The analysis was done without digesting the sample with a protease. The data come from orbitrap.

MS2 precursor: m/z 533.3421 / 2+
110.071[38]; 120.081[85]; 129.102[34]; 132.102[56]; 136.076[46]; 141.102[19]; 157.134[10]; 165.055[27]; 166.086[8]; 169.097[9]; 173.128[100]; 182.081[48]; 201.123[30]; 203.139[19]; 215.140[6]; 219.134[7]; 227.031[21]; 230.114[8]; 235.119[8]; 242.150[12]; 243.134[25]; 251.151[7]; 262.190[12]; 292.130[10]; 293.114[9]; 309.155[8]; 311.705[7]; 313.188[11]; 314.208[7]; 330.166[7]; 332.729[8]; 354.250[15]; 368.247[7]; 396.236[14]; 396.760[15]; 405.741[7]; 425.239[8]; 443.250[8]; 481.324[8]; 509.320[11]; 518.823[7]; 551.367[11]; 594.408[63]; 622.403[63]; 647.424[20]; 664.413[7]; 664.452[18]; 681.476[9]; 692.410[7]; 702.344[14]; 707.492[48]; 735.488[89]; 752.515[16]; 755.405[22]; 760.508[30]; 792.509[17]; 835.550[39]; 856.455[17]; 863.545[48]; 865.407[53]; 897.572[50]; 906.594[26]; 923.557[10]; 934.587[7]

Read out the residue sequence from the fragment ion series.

Taking the precursor at m/z 533.3421 with its charge of 2+, we get a neutral mass of 1064.670 Da.

Start at 1.007 (a proton) and follow the b series from the N-terminus:
b2 169.097: +168.090 = maybe A + P; order not shown
b4 396.236: +227.139 = maybe A + R, or L/I + N, or Q + V; order not shown
b5 509.320: +113.084 = L/I
b6 622.403: +113.083 = L/I
b7 735.488: +113.085 = L/I
b8 863.545: +128.057 = Q
b9 934.587: +71.042 = A
Step from the final b ion to the whole peptide (MH+ - H2O): 113.08 = L/I

What the steps support is [gap 168.090][gap 227.139]LLLQAL; they leave the rest open. L stands for leucine or isoleucine, which have the same mass.

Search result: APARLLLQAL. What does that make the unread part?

168.090 = AP (calculated 168.090)
227.139 = AR (calculated 227.138)
The whole peptide comes to 1064.671 Da, against 1064.670 measured.

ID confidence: confident, 99%
Annotation:
b7 735.488
b6 622.403
a6 594.408
y1 132.102
b8 863.545
a7 707.492
a8 835.550
a9 906.594
a2 141.102
y2 203.139
int PARLLL 664.452
b4 396.236
int PARLL 551.367
y3-H2O 313.188
b5 509.320
b2 169.097
a5 481.324
b6++ 311.705
b9 934.587
b7++ 368.247